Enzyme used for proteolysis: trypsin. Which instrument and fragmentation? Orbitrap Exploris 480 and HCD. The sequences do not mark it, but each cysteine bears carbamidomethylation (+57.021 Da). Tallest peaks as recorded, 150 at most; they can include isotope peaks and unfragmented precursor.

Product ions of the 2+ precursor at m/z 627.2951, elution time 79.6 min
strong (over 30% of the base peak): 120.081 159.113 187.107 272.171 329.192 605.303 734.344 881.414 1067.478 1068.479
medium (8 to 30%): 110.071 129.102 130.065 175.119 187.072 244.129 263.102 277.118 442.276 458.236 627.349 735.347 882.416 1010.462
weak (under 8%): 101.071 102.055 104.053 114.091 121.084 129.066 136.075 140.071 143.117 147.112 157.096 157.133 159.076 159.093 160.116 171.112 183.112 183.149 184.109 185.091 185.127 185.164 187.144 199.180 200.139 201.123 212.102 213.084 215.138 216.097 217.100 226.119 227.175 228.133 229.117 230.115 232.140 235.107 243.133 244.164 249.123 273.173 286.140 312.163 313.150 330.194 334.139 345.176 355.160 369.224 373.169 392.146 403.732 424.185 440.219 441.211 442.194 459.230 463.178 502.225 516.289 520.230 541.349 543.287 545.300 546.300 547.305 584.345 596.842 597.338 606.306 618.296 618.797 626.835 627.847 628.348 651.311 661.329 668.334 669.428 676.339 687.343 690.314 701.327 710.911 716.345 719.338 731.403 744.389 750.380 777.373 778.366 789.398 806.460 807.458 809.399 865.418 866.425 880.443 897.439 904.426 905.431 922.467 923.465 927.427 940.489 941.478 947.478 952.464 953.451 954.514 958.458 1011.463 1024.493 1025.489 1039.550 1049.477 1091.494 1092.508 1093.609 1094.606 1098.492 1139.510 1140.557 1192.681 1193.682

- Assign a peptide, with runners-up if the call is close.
  SVGEFEFEPGR (prob. 99%)

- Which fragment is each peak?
  - 102.055: imm(E)
- 120.081: imm(F)
- 121.084: imm(F) M+1
- 129.102: int. VG-CO
- 157.096: int. VG
- 159.076: int. GE-CO
- 159.113: a2
- 160.116: a2 M+1
- 175.119: y1
- 187.072: int. GE
- 187.107: b2
- 226.119: b3-H2O
- 232.140: y2
- 244.129: b3
- 249.123: int. EF-CO
- 277.118: int. EF
- 286.140: int. VGE
- 312.163: y3-NH3
- 329.192: y3
- 330.194: y3 M+1
- 334.139: int. GEF
- 345.176: a4
- 355.160: b4-H2O
- 373.169: b4
- 424.185: int. FEF
- 441.211: y7²⁺
- 458.236: y4
- 463.178: int. GEFE
- 502.225: b5-H2O
- 605.303: y5
- 606.306: y5 M+1
- 734.344: y6
- 735.347: y6 M+1
- 881.414: y7
- 882.416: y7 M+1
- 1010.462: y8
- 1011.463: y8 M+1
- 1067.478: y9
- 1068.479: y9 M+1
Another precursor seems to contribute: QTGATNIVSSLHQVPIGR (3+, m/z 626.68): b2 230.115, y4 442.276, y7 806.460, y10 1093.609, y11 1192.681